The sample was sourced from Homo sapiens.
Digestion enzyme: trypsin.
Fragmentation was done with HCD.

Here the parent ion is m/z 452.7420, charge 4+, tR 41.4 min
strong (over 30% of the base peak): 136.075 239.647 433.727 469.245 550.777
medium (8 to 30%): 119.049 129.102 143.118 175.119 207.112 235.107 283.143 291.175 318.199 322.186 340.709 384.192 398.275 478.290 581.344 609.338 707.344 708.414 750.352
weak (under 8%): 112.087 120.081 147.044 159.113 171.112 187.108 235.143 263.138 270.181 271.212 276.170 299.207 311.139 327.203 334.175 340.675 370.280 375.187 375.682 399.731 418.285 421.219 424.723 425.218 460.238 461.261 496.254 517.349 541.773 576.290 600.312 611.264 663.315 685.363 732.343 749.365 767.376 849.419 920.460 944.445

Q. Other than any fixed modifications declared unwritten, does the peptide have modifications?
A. No, none.

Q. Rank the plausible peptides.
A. YFKGIVYAVSSDRFR
Match confidence: 99%

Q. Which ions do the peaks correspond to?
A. 136.08 = imm(Y), 469.25 = y8²⁺, 550.78 = y9²⁺, 433.73 = y7²⁺, 239.65 = y3²⁺, 384.19 = y6²⁺, 750.35 = y6-NH3, 207.11 = int(YA-CO), 609.34 = b5, 143.12 = int(GI-CO), 235.11 = int(YA), 283.14 = a2, 175.12 = y1, 478.29 = y3, 322.19 = y2, 398.28 = int(KGIV), 581.34 = a5, 685.36 = y12²⁺, 496.25 = b4, 663.32 = y5-NH3, 849.42 = y7-NH3, 171.11 = int(GI), 334.18 = int(VYA), 235.14 = int(VY-CO), 600.31 = y10²⁺, 120.08 = imm(F), 461.26 = y3-NH3, 276.17 = int(FK), 749.37 = y6-H2O, 299.21 = int(KGI), 541.77 = y9-H2O²⁺, 576.29 = y4-NH3, 424.72 = y7-H2O²⁺, 767.38 = y6, 340.68 = y5²⁺, 425.22 = y7-NH3²⁺, 920.46 = y8-NH3, 311.14 = b2, 375.68 = y6-NH3²⁺, 270.18 = int(GIV), 421.22 = b3-H2O, 263.14 = int(VY), 112.09 = imm(R-NH3), 187.11 = int(VS), 159.11 = int(VS-CO), 460.24 = y8-H2O²⁺, 375.19 = y6-H2O²⁺

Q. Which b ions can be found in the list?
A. b2, b4 and b5.

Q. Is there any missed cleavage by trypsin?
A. Uncut after K3 and R13; total 2.

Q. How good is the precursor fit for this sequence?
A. From the calculated m/z, 452.7427, an error of -1.6 ppm follows.

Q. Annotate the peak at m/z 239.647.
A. You are looking at y3²⁺ at m/z 239.647, which corresponds to the last 3 residues (RFR), charge 2+.